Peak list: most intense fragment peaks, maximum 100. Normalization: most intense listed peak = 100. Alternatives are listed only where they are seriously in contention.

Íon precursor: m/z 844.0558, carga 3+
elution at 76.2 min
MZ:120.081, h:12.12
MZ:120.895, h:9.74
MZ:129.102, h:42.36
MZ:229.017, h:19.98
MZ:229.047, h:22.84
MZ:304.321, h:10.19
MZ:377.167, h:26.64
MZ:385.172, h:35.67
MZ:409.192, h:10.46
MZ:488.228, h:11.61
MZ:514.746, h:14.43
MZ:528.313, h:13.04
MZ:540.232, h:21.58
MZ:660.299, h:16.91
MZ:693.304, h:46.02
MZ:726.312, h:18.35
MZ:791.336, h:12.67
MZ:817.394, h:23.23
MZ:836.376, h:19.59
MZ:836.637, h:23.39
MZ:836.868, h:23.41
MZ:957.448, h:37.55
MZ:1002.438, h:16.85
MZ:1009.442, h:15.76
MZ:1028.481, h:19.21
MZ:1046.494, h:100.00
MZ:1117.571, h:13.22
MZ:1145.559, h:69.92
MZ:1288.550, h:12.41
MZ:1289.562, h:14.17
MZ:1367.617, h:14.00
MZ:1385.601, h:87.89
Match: KGTLQC(+57.02)EASAVPSAEFQWYKDD (90%)
Modifications: carbamidomethylation on C6 | Calculated monoisotopic mass: 2529.1482 Da | Precursor mass error: -1.0 ppm | Share of listed intensity explained: 72% | Cleavages seen: 9 of 21 | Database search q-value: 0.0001 | Source protein: Neurotrimin (NTM, Q9P121) | Position in protein: 238-259 | Stretches of unproven order: K1-Q5, C6-E7, A8-S9, S13-Q17, K20-D22
Peak assignments: 377.167 is y3, 540.232 is y4, 726.312 is y5, 1288.550 is y10, 1385.601 is y11, 693.304 is y11^2, 528.313 is b5, 817.394 is b7, 409.192 is b7^2, 488.228 is b9^2, 1046.494 is b10, 1145.559 is b11, 957.448 is b9-H2O, 1028.481 is b10-H2O, 514.746 is b10-H2O^2, 1117.571 is a11, 385.172 is int(PSAE), 660.299 is int(PSAEFQ), 120.081 is imm. F, 1289.562 is y10 M+1

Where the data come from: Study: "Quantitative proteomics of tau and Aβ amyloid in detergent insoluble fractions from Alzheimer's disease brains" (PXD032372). The sample comes from Homo sapiens. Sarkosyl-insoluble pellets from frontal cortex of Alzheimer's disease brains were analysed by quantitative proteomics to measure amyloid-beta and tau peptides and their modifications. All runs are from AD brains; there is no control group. Experimental condition: material: frontal cortex; clinical group: Alzheimer's disease. Proteolysis: Lys-N. Instrument and fragmentation method: Orbitrap Eclipse, HCD.